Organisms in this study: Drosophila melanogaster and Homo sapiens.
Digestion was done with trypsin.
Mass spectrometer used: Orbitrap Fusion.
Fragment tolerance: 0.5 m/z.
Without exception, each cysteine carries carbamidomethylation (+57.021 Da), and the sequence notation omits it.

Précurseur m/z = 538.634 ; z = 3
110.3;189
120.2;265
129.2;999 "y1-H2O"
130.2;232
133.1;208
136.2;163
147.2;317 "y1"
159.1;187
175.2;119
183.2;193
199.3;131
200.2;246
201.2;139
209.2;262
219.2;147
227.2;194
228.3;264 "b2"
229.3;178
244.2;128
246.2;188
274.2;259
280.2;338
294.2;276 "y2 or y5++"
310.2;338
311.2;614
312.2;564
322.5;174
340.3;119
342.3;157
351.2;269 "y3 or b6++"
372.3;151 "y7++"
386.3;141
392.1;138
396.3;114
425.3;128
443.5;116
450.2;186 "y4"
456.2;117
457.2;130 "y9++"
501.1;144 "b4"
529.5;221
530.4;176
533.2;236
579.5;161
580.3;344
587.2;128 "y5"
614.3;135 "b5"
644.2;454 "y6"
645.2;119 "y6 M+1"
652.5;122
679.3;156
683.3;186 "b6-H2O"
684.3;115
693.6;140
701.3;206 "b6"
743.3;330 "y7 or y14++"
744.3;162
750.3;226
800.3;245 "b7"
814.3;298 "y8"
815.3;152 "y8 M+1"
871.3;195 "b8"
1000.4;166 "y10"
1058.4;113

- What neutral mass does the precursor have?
  1612.880 Da, from (m/z − 1.00728) × 3.

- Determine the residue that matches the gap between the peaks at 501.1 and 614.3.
  The gap is 113.2, which matches leucine or isoleucine (L/I), residue mass 113.1.

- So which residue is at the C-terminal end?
  Lysine, i.e. K.

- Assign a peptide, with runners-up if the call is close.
  KVLCLSVAVGHVGM[Oxidation]K
Estimated confidence: confident
Lower-ranked matches: none